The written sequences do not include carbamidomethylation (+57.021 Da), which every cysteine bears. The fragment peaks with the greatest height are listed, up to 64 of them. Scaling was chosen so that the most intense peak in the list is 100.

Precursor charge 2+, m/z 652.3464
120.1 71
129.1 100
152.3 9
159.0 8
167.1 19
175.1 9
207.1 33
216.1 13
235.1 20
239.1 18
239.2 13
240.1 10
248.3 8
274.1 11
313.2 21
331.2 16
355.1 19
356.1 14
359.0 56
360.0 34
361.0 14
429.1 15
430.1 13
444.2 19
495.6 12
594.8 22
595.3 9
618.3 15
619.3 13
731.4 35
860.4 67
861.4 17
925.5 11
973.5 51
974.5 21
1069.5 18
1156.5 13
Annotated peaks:
- 175.1: y1
- 274.1: y2
- 331.2: y3
- 444.2: y4
- 618.3: y6
- 731.4: y7
- 860.4: b8
- 973.5: b9
- 313.2: y3-18
- 1156.5: y11-18
- 861.4: b8 M+1
- 974.5: b9 M+1
Shortlist:
- (+42.01)-SQSIDISSIGVR, probability 0.99
Modifications: acetylation on the N-terminus
Chemical formula: C54H94N16O21
Calculated monoisotopic mass: 1302.6779 Da
Precursor mass error: +0.2 ppm
Intensity explained: 34%
Neutral mass: 1302.678 Da

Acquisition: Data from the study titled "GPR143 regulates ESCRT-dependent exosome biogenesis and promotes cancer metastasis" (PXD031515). Taxonomy: Homo sapiens. Instrument | Q Exactive. Expect fragment mass errors of up to 0.5 m/z.